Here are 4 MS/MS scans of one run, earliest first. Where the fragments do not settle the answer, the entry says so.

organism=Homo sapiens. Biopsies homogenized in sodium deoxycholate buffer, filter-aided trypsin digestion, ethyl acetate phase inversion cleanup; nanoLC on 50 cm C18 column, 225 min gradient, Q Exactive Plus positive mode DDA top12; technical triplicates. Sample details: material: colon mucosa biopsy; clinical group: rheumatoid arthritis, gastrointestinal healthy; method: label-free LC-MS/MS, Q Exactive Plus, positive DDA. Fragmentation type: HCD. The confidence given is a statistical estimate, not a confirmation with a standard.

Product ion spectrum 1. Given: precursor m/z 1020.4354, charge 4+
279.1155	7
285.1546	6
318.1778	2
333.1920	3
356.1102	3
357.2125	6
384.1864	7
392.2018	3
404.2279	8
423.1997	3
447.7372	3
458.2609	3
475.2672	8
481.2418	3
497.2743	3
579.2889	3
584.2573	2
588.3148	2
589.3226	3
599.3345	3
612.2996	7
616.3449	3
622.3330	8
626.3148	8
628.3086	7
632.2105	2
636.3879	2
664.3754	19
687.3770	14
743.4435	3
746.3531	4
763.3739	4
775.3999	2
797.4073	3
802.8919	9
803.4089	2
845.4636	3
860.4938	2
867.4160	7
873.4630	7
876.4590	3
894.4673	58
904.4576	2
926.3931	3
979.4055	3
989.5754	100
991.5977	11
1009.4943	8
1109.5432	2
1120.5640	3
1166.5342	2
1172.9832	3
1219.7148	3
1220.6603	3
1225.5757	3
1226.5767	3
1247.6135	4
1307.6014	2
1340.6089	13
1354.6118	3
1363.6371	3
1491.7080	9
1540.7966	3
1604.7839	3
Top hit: LKDLGHPVEEEDELESGDQEDEDDESEDPGKDLDHI selected as M+1, probability 75% or LKDLGHPVEEEDELESGDQ(deam)EDEDDESEDPGKDLDHI, probability 15%
Deamidation and a 13C precursor both add about 1 Da.
Measured neutral mass: 4077.712 Da (M+1 peak)
Annotation for the leading candidate: 384.19 y3 | 497.27 y4 | 612.30 y5 | 797.41 y7 | 894.47 y8 | 447.74 y8 2+ | 1009.49 y9 | 1225.58 y11 | 1354.61 y12 | 979.41 y17 2+ | 1172.98 y21 2+ | 357.21 b3 | 664.38 b6 | 860.49 b8 | 1247.61 b11 | 1491.71 b13 | 746.35 b13 2+ | 1604.78 b14 | 802.89 b14 2+ | 867.42 b15 2+ | 876.46 y8-H2O | 423.20 internal-DLGH | 584.26 internal-PVEEE | 626.31 internal-PGKDLD | 1226.58 y11 iso1

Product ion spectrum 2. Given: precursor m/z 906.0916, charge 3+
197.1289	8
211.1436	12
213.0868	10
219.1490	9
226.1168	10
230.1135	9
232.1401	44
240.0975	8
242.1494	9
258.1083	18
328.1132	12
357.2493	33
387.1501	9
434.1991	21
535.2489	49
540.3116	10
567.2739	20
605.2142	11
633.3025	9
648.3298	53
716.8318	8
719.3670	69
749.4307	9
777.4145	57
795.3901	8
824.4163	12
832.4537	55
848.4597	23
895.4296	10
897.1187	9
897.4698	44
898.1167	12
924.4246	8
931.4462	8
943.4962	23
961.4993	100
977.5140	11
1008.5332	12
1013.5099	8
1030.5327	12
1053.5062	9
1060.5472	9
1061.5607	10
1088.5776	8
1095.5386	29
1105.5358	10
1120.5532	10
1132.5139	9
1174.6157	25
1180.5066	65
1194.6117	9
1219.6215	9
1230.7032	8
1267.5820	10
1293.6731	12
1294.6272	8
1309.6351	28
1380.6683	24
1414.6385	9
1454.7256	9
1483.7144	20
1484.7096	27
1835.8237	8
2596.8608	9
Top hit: KSTYSPLPDDYNC(cam)NVELALTSDGR selected as M+1, probability 85% or something else, probability 15%
Mods: carbamidomethylation on C13
Chemical formula: C115H179N31O43S
Matched intensity: 47%
Measured neutral mass: 2715.253 Da (M+1 peak)
Annotation: 232.14 y2 | 434.20 y4 | 535.25 y5 | 648.33 y6 | 719.37 y7 | 832.45 y8 | 961.50 y9 | 1060.55 y10 | 1174.62 y11 | 567.27 b5 | 777.41 b7 | 1267.58 b11 | 943.50 y9-H2O | 1132.51 b20-H2O 2+ | 211.14 internal-PL | 213.09 internal-PD | 328.11 internal-PDD

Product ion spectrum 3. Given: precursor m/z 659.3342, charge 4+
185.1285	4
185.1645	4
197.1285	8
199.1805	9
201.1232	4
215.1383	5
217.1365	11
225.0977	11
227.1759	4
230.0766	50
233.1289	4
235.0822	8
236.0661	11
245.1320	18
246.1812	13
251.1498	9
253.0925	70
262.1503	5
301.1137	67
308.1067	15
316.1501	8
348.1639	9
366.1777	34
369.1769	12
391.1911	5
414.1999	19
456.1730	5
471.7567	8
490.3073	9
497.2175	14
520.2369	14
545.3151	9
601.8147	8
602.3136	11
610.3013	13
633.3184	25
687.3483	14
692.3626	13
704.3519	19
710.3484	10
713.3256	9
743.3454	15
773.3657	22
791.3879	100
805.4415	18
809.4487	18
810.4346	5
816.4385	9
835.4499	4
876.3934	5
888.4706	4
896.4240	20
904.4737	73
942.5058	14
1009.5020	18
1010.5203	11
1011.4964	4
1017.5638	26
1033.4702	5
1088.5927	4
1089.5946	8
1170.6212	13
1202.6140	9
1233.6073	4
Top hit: (carb)-TDIQGFLKNEKDNALLSAIEESR, probability 90%
Mods: carbamylation on the N-terminus
Chemical formula: C112H184N32O41
Matched intensity: 40%
Measured neutral mass: 2633.308 Da
Annotation: 262.15 y2 | 391.19 y3 | 520.24 y4 | 633.32 y5 | 704.35 y6 | 791.39 y7 | 904.47 y8 | 1017.56 y9 | 1088.59 y10 | 1202.61 y11 | 601.81 y11 2+ | 773.37 y7-H2O | 301.11 internal-DNA | 414.20 internal-DIQG | 602.31 y11 2+ iso1

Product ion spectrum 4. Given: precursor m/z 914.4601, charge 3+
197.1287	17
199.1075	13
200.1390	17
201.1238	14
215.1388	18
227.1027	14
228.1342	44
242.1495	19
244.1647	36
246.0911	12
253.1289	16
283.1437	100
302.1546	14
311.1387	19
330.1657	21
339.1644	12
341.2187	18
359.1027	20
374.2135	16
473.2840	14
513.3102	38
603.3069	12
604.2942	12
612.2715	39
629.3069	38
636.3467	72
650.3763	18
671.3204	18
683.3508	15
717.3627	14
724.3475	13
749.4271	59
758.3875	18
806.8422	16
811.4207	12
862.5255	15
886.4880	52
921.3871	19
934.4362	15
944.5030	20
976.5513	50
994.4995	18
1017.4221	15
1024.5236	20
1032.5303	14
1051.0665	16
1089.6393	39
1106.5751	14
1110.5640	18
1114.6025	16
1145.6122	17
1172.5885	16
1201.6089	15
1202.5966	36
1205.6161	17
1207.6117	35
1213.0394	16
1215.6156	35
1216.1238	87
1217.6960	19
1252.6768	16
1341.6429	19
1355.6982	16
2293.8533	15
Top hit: FYSDQNVDSRDPVQLNLLYVQAR selected as M+1, probability 65% or FYSDQN(deam)VDSRDPVQLNLLYVQAR, probability 20% or something else, probability 15%
Deamidation and a 13C precursor both add about 1 Da.
Measured neutral mass: 2740.358 Da (M+1 peak)
Annotation for the leading candidate: 374.21 y3 | 473.28 y4 | 636.35 y5 | 749.43 y6 | 862.53 y7 | 976.55 y8 | 1089.64 y9 | 1217.70 y10 | 886.49 y15 2+ | 1114.60 y19 2+ | 1215.62 y21 2+ | 311.14 b2 | 650.38 y11-NH3 2+ | 283.14 a2 | 341.22 internal-VQL | 1216.12 y21 2+ iso1